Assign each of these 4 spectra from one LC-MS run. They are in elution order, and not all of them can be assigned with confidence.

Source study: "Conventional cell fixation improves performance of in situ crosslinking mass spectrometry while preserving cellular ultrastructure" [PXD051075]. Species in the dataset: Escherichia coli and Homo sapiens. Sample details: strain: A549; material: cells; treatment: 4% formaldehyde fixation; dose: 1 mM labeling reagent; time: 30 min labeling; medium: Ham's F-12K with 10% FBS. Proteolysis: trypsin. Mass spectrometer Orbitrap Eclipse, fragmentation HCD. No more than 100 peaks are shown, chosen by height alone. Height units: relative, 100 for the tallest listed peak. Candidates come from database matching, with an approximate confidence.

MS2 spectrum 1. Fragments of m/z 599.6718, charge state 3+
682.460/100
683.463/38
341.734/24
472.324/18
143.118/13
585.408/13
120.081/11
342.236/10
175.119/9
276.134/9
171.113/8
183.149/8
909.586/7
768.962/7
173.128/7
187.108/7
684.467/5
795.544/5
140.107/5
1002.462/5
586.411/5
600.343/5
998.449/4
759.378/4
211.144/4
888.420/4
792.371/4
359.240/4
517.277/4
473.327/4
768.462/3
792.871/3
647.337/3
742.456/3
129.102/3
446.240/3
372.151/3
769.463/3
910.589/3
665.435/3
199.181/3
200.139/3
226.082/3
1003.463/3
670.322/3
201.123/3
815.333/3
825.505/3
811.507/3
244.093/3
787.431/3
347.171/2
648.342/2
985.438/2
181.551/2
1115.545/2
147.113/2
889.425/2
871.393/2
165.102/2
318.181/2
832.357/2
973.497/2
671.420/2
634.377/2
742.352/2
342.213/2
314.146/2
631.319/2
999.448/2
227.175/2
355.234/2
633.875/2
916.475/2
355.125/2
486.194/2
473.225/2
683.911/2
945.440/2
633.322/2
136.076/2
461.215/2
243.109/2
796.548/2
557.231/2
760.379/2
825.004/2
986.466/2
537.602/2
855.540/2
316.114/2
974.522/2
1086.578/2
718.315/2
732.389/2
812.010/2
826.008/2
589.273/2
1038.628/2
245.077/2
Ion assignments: 175.119: y1 +R | 359.240: y2 +K(prop) | 472.324: y3 +L | 585.408: y4 +I | 682.460: y5 +P | 341.734: y5++ | 795.544: y6 +L | 909.586: y7 +N | 1038.628: y8 +E | 171.113: b2 +AV | 318.181: b3 +F | 446.240: b4 +Q | 517.277: b5 +A | 631.319: b6 +N | 759.378: b7 +Q | 888.420: b8 +E | 1002.462: b9 +N | 1115.545: b10 +L | 342.213: y2-NH3 | 665.435: y5-NH3 | 742.352: b7-NH3 | 871.393: b8-NH3 | 985.438: b9-NH3 | 143.118: a2 | 183.149: internal-LP-CO | 199.181: internal-IL-CO | 211.144: internal-LP | 226.082: internal-EN-H2O | 227.175: internal-IL | 243.109: internal-NQ | 244.093: internal-EN | 276.134: internal-FQ | 314.146: internal-QAN | 347.171: internal-FQA | 372.151: internal-NQE | 461.215: internal-FQAN | 486.194: internal-NQEN | 120.081: immonium F | 342.236: y5++ iso1 | 473.327: y3 iso1 | 586.411: y4 iso1 | 683.463: y5 iso1 | 684.467: y5 iso2 | 760.379: b7 iso1 | 796.548: y6 iso1 | 889.425: b8 iso1 | 910.589: y7 iso1 | 1003.463: b9 iso1
Possible identities: {"AVFQANQENLPILK(prop)R": 0.90}
Modifications: propionylation on K14 | Precursor error: -0.5 ppm | Protein match: Sodium/potassium-transporting ATPase subunit alpha-1 (ATP1A1, P05023)

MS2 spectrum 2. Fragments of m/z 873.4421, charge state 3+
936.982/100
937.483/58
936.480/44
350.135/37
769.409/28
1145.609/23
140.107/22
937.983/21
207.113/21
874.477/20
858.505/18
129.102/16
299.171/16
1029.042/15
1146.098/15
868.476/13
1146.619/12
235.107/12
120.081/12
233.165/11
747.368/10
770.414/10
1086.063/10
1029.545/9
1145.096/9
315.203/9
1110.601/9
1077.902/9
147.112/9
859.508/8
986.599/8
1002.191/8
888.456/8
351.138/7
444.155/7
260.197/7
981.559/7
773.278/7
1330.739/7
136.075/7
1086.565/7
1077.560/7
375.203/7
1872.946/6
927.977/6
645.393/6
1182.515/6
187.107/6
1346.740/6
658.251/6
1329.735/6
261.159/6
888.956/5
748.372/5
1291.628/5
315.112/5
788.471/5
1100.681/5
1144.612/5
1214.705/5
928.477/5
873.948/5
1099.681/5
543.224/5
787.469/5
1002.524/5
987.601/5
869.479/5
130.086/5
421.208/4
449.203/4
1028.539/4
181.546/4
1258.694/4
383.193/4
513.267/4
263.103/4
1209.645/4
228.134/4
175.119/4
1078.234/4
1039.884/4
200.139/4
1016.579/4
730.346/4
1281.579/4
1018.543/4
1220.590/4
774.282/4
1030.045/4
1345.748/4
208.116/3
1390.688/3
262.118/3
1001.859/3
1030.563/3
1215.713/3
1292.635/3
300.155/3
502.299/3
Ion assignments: 147.112: y1 +K | 260.197: y2 +L | 645.393: y7 | 858.505: y10 +GGV | 986.599: y11 +K | 1099.681: y12 +L | 1214.705: y13 +D | 1329.735: y14 +D | 936.480: y19++ | 1028.539: y20++ +K(prop) | 235.107: b2 +SF | 350.135: b3 +D | 449.203: b4 +V | 747.368: b6 +NK(prop) | 129.102: y1-H2O | 130.086: y1-NH3 | 730.346: b6-NH3 | 207.113: a2 | 421.208: a4 | 228.134: internal-GVA | 315.112: internal-PGC(cam) | 444.155: internal-PGC(cam)E | 513.267: internal-DVNK(prop) | 543.224: internal-PGC(cam)EV | 658.251: internal-PGC(cam)EVD | 120.081: immonium F | 208.116: a2 iso1 | 351.138: b3 iso1 | 748.372: b6 iso1 | 859.508: y10 iso1 | 987.601: y11 iso1 | 1100.681: y12 iso1 | 1215.713: y13 iso1 | 1330.739: y14 iso1
Possible identities: {"SFDVNK(prop)PGC(cam)EVDDLKGGVAGGSILK": 0.90}
Modifications: propionylation on K6 and carbamidomethylation on C9 | Precursor error: -0.5 ppm

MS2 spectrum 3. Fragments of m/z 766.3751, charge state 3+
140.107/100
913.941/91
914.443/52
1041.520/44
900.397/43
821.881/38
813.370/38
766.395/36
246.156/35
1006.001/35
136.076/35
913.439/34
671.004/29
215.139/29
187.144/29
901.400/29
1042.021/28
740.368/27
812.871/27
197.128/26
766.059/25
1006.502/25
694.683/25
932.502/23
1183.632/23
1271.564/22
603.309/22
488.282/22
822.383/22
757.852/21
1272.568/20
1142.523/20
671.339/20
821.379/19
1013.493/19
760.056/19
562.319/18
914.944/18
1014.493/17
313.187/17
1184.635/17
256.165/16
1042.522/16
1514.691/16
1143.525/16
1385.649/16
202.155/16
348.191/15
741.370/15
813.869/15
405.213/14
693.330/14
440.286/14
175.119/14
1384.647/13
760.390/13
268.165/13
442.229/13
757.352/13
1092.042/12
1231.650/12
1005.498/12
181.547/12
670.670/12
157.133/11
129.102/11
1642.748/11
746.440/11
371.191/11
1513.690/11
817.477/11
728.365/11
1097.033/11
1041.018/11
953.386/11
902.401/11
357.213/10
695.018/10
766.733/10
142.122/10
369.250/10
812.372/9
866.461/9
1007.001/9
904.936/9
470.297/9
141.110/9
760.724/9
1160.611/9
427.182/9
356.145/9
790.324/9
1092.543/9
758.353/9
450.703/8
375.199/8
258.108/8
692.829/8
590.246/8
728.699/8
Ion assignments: 562.319: y6 | 746.440: y7 +K(prop) | 817.477: y8 +A | 932.502: y9 +D | 1160.611: y11 +DL | 1231.650: y12 +A | 590.246: b5 | 790.324: b7 +EA | 953.386: b8 +Y | 129.102: y1-H2O | 136.076: immonium Y
Possible identities: {"EAYPEEAYIADLDAK(prop)SGASLK": 0.40, "something unlisted": 0.60}

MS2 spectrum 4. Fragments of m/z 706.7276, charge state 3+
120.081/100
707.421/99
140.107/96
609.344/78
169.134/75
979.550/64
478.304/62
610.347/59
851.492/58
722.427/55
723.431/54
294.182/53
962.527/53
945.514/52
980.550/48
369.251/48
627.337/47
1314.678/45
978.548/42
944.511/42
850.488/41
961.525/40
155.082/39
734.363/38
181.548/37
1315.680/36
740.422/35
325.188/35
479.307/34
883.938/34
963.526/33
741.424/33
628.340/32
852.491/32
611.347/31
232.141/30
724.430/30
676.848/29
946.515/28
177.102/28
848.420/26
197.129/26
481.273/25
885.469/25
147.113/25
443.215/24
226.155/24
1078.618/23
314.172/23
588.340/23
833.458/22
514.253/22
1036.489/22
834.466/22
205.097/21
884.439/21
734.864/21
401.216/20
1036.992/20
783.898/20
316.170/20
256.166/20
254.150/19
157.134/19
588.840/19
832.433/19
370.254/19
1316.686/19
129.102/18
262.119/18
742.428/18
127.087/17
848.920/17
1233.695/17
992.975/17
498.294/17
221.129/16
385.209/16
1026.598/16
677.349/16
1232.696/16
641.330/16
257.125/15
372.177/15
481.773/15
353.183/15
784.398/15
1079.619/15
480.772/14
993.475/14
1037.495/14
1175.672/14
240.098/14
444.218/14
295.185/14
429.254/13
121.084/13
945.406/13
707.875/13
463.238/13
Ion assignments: 147.113: y1 +K | 294.182: y2 +F | 478.304: y3 +K(prop) | 609.344: y4 +M | 722.427: y5 +I | 850.488: y6 +Q | 978.548: y7 +Q | 369.251: b3 +IAK(prop) | 498.294: b4 +E | 627.337: b5 +E | 314.172: b5++ | 740.422: b6 +I | 944.511: b8 +FG | 129.102: y1-H2O | 833.458: y6-NH3 | 961.525: y7-NH3 | 157.134: a2 | 254.150: internal-GPV | 325.188: internal-PVQ | 372.177: internal-EEI | 385.209: internal-AK(prop)E | 429.254: internal-IMK(prop) | 443.215: internal-K(prop)EE | 463.238: internal-MK(prop)F | 514.253: internal-AK(prop)EE | 120.081: immonium F | 121.084: immonium F iso1 | 295.185: y2 iso1 | 370.254: b3 iso1 | 444.218: internal-K(prop)EE iso1 | 479.307: y3 iso1 | 610.347: y4 iso1 | 611.347: y4 iso2 | 628.340: b5 iso1 | 741.424: b6 iso1 | 742.428: b6 iso2 | 834.466: y6-NH3 iso1
Possible identities: {"IAK(prop)EEIFGPVQQIMK(prop)FK": 0.85, "something unlisted": 0.15}
Modifications: propionylation on K3 and propionylation on K15 | Precursor error: +0.7 ppm | Protein match: Aldehyde dehydrogenase 1A1 (ALDH1A1, P00352)